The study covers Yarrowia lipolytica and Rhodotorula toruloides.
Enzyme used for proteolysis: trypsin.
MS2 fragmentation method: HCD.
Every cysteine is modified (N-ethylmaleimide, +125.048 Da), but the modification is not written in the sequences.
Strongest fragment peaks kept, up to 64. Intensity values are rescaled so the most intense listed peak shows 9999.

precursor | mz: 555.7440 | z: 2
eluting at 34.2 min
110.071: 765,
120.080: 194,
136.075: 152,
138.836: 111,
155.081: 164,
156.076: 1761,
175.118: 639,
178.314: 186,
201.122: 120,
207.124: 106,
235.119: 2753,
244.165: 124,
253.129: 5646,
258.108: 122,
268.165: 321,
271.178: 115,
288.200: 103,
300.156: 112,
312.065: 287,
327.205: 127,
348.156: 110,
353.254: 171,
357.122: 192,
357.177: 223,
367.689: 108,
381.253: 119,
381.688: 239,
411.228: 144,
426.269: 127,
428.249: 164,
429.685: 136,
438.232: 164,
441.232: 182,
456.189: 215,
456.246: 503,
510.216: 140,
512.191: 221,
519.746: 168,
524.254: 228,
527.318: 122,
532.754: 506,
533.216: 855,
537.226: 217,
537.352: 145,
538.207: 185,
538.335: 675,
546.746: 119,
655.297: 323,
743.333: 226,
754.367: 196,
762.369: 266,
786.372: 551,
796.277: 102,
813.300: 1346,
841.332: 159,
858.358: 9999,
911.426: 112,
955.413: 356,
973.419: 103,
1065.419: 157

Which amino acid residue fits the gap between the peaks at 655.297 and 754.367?
With a residue mass of 99.068, valine (V) matches the gap of 99.070.

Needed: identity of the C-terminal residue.
H, histidine.

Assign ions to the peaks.
y1 at 156.08; y2 at 253.13; y4 at 524.25; y5 at 655.30; y6 at 754.37; b2 at 357.12; b3 at 456.19; b5 at 743.33; b6 at 858.36; b6 2+ at 429.69; b7 at 955.41; y2-H2O at 235.12; b6-NH3 at 841.33; precursor-H2O 2+ at 546.75; imm(H) at 110.07

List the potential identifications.
CQVMRDPH - almost certain

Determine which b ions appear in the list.
b2, b3, b5, b6 and b7.

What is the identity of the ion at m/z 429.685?
m/z 429.685, ion b6 2+, the first 6 residues (CQVMRD), charge 2+.

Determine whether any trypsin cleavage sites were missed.
1 (after R5).